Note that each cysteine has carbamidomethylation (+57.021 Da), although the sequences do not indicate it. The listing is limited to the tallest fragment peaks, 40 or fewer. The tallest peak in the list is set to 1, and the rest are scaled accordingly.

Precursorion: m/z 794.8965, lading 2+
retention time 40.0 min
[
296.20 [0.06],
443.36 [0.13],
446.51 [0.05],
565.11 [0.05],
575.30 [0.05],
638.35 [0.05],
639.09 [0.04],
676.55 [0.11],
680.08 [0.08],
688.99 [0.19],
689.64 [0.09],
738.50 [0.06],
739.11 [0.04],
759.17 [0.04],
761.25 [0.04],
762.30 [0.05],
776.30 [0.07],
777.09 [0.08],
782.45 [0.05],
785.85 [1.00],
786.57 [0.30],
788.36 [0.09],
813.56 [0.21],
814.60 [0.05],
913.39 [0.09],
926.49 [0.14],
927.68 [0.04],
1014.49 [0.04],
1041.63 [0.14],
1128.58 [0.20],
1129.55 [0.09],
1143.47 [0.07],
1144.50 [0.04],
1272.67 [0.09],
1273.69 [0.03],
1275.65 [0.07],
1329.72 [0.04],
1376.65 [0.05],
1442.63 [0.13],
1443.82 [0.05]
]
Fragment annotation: 446.51: y4, 575.30: y5, 676.55: y6, 813.56: y7, 926.49: y8, 1041.63: y9, 1128.58: y10, 565.11: y10++, 1275.65: y11, 638.35: y11++, 1376.65: y12, 688.99: y12++, 738.50: y13++, 776.30: b7, 913.39: b8, 1014.49: b9, 1143.47: b10, 1272.67: b11, 1329.72: b12, 1442.63: b13, 296.20: b3-H2O, 443.36: b4-H2O, 785.85: p-H2O++, 814.60: y7 iso1, 927.68: y8 iso1, 1129.55: y10 iso1, 1144.50: b10 iso1, 1273.69: b11 iso1, 1443.82: b13 iso1
Candidate sequences:
  [Acetyl]-AVTFSDLHTEEGIK, secure, 99%
Modifications: acetylation on the N-terminus; Elemental formula: C70H109N17O25; Theoretical neutral mass: 1587.7781 Da; Matched intensity: 80%; Backbone bonds with an ion: 13 of 13; Neutral mass: 1587.778 Da

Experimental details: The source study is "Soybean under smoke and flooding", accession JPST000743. Digestion was done with trypsin. Instrument used: LTQ Orbitrap. Expect fragment mass errors of up to 0.5 m/z.